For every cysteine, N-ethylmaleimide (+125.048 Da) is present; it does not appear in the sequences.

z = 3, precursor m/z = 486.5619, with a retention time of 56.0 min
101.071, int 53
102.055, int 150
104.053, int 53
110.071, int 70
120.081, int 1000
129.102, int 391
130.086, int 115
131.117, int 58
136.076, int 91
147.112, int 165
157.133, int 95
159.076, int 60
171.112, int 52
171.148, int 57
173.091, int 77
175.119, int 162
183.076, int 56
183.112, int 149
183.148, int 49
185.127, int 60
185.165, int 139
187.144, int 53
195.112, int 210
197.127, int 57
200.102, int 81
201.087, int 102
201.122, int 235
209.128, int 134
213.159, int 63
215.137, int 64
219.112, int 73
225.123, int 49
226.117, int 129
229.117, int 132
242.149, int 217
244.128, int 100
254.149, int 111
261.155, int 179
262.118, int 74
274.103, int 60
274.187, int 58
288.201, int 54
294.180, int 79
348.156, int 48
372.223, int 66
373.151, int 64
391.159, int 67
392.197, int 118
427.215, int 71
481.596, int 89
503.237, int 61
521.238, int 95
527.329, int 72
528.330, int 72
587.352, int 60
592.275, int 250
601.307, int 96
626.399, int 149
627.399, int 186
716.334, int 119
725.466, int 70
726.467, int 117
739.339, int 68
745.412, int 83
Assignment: IQFNESFAEMNK
Match confidence: 0.99
Other contenders: none
Mods: none; Elemental formula: C64H96N16O21S; Theoretical neutral mass: 1456.6657 Da; Mass error: -1.2 ppm; Intensity explained: 43%; Bond coverage: 7 of 11; Protein's organism: Rattus norvegicus; Precursor neutral mass: 1456.664 Da; Order taken from the database: I1-Q2, F3-S6
Fragment ions:
101.071, int 53 = immonium Q
102.055, int 150 = immonium E
104.053, int 53 = immonium M
110.071, int 70 = none
120.081, int 1000 = immonium F
129.102, int 391 = y1-18
130.086, int 115 = y1-17
131.117, int 58 = none
136.076, int 91 = none
147.112, int 165 = y1
157.133, int 95 = none
159.076, int 60 = none
171.112, int 52 = none
171.148, int 57 = none
173.091, int 77 = none
175.119, int 162 = none
183.076, int 56 = none
183.112, int 149 = none
183.148, int 49 = none
185.127, int 60 = none
185.165, int 139 = none
187.144, int 53 = none
195.112, int 210 = none
197.127, int 57 = none
200.102, int 81 = none
201.087, int 102 = none
201.122, int 235 = none
209.128, int 134 = none
213.159, int 63 = none
215.137, int 64 = none
219.112, int 73 = none
225.123, int 49 = b2-17
226.117, int 129 = none
229.117, int 132 = none
242.149, int 217 = b2
244.128, int 100 = y2-17
254.149, int 111 = none
261.155, int 179 = y2
262.118, int 74 = none
274.103, int 60 = none
274.187, int 58 = none
288.201, int 54 = none
294.180, int 79 = none
348.156, int 48 = int(FAE)
372.223, int 66 = none
373.151, int 64 = int(FNE-18)
391.159, int 67 = int(FNE)
392.197, int 118 = y3
427.215, int 71 = none
481.596, int 89 = none
503.237, int 61 = none
521.238, int 95 = y4
527.329, int 72 = none
528.330, int 72 = none
587.352, int 60 = none
592.275, int 250 = y5
601.307, int 96 = none
626.399, int 149 = none
627.399, int 186 = none
716.334, int 119 = none
725.466, int 70 = none
726.467, int 117 = none
739.339, int 68 = y6
745.412, int 83 = none

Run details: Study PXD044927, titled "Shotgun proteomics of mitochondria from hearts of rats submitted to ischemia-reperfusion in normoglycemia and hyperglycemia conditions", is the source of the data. Sample species: Rattus norvegicus. Sample details: material: cardiac mitochondria; treatment: ex vivo ischemia-reperfusion; medium: hyperglycemic Krebs-Henseleit buffer. Digested with trypsin. Instrument | Q Exactive HF.